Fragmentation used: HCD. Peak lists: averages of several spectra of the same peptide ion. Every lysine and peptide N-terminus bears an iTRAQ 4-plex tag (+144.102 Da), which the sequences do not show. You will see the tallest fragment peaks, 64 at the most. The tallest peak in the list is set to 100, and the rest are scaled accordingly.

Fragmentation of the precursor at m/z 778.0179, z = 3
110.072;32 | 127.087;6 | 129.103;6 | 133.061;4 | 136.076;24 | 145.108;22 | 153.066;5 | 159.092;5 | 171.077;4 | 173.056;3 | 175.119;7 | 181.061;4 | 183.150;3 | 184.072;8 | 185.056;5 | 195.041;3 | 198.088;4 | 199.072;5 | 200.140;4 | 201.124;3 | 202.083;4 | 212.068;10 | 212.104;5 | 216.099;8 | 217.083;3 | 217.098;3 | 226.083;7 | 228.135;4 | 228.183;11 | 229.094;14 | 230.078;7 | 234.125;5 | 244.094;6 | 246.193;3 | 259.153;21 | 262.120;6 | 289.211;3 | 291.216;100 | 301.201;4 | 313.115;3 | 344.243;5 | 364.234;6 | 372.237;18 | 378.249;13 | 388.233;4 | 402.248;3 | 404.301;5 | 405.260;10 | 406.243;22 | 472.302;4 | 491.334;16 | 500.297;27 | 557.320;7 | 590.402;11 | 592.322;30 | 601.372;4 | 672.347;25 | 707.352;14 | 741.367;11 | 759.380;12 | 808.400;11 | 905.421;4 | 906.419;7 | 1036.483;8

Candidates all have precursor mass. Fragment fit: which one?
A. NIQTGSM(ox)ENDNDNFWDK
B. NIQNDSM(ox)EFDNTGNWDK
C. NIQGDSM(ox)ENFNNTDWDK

NIQGDSM(ox)ENFNNTDWDK, choice C. Matched b and y ions stand at 6 for A, 6 for B and 13 for C.

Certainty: high
Assignments: y1 = 291.216, y3 = 592.322, b3 = 500.297, b5 = 672.347, y2 = 406.243, cleaved tag = 145.108, b1 = 259.153, b2 = 372.237, int NN = 229.094, y4 = 707.352, b6 = 759.380, b6-H2O = 741.367, y5 = 808.400, int NT = 216.099, y7 = 1036.483, int EN-H2O = 226.083, b7 = 906.419, b4 = 557.320, int EN = 244.094, int NF = 262.120, int NF-CO = 234.125, Imm-W = 159.092, int TD-H2O = 199.072, a2 = 344.243, y6-NH3 = 905.421, a3 = 472.302, y2-H2O = 388.233, int NT-H2O = 198.088, int GD = 173.056, int TD = 217.083